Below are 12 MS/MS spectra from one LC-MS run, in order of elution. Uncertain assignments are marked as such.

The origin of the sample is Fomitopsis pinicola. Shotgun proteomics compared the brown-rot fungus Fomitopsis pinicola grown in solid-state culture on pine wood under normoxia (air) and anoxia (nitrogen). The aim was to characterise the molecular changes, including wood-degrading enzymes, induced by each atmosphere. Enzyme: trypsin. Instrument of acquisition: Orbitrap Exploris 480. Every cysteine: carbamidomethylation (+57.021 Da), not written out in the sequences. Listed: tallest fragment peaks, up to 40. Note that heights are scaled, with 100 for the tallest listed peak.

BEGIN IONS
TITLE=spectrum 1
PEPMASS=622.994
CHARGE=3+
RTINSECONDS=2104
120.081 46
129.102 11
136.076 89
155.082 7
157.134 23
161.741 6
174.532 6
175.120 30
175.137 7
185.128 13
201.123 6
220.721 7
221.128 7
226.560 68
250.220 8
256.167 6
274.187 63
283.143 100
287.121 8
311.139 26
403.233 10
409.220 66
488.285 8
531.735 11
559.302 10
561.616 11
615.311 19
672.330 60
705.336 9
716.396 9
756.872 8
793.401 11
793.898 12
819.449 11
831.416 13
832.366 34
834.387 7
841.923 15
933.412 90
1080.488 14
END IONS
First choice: LAPGQVNNNKDLDVDVR
ID confidence: 90%
Elemental formula: C78H131N25O28
Fragment annotation: y1 175.120 | y2 274.187 | y4 488.285 | y6 716.396 | y7 831.416 | y14^2 793.401 | y15^2 841.923 | b2 185.128 | a2 157.134 | y14^2 M+1 793.898
Likely interfering peptide: YFTCGPDEVR (2+), giving b2 311.139 | y3 403.233 | y5 615.311 | y6 672.330 | y7 832.366 | y8 933.412

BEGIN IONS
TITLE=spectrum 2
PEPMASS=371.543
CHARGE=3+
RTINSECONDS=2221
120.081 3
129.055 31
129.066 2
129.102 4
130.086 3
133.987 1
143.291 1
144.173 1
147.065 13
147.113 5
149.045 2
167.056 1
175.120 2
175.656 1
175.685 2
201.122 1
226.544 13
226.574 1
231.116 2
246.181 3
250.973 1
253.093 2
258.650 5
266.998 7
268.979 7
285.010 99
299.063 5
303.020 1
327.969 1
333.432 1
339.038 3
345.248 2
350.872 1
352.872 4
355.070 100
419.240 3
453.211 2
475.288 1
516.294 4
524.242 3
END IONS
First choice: SLHDAIMVVK
ID confidence: 90%
Elemental formula: C49H85N13O14S
Fragment annotation: y1 147.113 | y2 246.181 | y3 345.248 | b2 201.122 | b4 453.211 | b5 524.242 | y1-18 129.102 | y1-17 130.086

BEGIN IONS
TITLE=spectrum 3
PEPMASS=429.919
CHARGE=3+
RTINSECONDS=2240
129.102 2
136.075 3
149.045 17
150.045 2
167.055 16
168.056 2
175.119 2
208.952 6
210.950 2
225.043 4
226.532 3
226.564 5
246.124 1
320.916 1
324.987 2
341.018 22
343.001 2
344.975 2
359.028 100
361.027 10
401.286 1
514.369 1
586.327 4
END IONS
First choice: YGKEPAQILLR
ID confidence: 90%
Elemental formula: C59H98N16O16
Fragment annotation: y1 175.119 | y3 401.286 | y4 514.369 | imm Y 136.075

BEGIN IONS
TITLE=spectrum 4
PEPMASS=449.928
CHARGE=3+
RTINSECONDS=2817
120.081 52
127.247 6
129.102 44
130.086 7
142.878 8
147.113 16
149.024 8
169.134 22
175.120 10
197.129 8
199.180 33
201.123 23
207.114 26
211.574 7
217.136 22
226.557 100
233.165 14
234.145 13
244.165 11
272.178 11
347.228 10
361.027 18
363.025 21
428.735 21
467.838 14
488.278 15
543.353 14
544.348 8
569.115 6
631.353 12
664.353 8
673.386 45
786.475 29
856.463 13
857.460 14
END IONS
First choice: IMKPFSTPVLSK
ID confidence: 90%
Elemental formula: C63H106N14O16S
Fragment annotation: y1 147.113 | y2 234.145 | y3 347.228 | y5 543.353 | y5^2 272.178 | y9^2 488.278 | y1-18 129.102 | y1-17 130.086 | a2 217.136 | imm F 120.081

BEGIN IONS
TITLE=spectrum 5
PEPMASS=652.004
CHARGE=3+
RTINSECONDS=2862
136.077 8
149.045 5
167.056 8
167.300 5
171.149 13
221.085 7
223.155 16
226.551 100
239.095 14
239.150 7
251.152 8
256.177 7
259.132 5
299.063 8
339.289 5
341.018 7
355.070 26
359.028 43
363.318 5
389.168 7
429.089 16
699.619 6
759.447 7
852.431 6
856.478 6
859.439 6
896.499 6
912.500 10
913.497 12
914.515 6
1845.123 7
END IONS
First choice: HILCSGQVYHTLLQER
ID confidence: 60%
Fragment annotation: y6 759.447 | y7 896.499 | y14^2 852.431 | b2 251.152 | a2 223.155 | imm Y 136.077

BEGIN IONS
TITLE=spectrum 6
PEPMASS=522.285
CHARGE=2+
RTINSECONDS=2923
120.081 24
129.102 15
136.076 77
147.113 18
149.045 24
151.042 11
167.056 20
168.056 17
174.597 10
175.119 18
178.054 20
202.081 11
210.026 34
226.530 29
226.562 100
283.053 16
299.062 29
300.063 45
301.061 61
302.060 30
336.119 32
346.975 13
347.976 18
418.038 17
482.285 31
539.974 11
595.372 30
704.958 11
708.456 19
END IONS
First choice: DGYLLGLHR
ID confidence: 99%
Elemental formula: C47H74N14O13
Fragment annotation: y1 175.119 | y4 482.285 | y5 595.372 | y6 708.456 | b3 336.119 | imm Y 136.076

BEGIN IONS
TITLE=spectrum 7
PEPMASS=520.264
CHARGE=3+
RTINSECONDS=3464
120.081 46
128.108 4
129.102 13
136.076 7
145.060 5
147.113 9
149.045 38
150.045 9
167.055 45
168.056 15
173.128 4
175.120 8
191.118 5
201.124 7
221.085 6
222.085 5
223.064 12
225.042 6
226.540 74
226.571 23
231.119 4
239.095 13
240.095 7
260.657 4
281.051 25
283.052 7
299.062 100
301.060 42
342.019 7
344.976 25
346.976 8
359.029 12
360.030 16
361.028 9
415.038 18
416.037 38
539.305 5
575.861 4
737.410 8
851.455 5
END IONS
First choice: FANDLFNPTNIHR
ID confidence: 90%
Elemental formula: C70H103N21O20
Fragment annotation: y1 175.120 | y4 539.305 | y6 737.410 | y7 851.455 | a2 191.118 | imm F 120.081

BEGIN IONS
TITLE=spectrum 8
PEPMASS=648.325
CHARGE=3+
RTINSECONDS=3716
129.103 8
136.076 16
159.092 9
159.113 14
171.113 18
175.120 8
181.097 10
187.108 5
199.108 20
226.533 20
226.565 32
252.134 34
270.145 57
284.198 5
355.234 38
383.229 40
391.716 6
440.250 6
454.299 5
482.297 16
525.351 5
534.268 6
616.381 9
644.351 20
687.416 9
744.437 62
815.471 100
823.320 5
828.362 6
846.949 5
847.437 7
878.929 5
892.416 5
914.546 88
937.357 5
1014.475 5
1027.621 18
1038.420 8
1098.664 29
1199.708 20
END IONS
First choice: SVSADRGPPM(+15.99)VWPAPFGR
ID confidence: 60%
Fragment annotation: y1 175.120 | y6 644.351 | y16^2 878.929 | b2 187.108 | b10 1014.475 | a2 159.113 | imm W 159.092

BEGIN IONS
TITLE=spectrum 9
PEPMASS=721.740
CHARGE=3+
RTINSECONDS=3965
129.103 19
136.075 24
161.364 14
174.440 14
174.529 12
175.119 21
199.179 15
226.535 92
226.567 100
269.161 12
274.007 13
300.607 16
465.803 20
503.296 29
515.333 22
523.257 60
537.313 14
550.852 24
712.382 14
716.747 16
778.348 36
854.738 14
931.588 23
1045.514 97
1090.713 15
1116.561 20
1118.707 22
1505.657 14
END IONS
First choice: QLLARPGIVVAPGICDGISAR
ID confidence: 90%
Elemental formula: C94H163N29O27S
Fragment annotation: y1 175.119 | y5 503.296 | y7 778.348 | y10 1045.514 | y10^2 523.257 | y11 1116.561 | b11 1118.707 | b9-17 931.588 | b9-18^2 465.803 | b10-18^2 515.333 | b11-18^2 550.852 | a11 1090.713

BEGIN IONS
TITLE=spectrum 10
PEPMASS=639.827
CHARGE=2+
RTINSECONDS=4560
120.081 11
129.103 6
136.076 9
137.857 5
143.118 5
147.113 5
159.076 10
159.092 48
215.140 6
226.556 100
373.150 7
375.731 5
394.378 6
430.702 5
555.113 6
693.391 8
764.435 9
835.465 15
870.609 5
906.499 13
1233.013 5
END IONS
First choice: DAWAAAYAQLAK
ID confidence: 90%
Elemental formula: C59H87N15O17
Fragment annotation: y1 147.113 | y6 693.391 | y7 764.435 | y8 835.465 | y9 906.499 | b3 373.150 | y1-18 129.103 | a2 159.076 | imm Y 136.076 | imm W 159.092

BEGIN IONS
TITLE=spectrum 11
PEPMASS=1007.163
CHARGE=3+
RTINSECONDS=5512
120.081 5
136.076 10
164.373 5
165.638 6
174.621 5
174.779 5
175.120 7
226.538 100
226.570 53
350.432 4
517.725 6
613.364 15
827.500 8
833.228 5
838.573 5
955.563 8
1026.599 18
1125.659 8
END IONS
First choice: SSYNLQGAGFHGCPGVDFVAQTLPELVR
ID confidence: 60%
Fragment annotation: y1 175.120 | y5 613.364 | y7 827.500 | y8 955.563 | y9 1026.599 | y10 1125.659 | imm F 120.081 | imm Y 136.076

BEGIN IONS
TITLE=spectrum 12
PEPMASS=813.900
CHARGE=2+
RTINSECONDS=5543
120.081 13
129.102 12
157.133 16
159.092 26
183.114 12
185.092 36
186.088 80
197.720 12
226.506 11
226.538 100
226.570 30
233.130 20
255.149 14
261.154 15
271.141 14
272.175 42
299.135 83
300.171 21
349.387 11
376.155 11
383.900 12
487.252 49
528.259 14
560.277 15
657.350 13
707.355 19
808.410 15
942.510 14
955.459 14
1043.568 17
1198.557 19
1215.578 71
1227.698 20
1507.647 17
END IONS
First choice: (+42.01)-AANIPYFTFNNGQK
ID confidence: 99%
Elemental formula: C75H107N19O22
Fragment annotation: y5 560.277 | y8 955.459 | y10 1215.578 | b2 185.092 | b3 299.135 | y1-18 129.102 | y10-17 1198.557 | a3 271.141 | imm F 120.081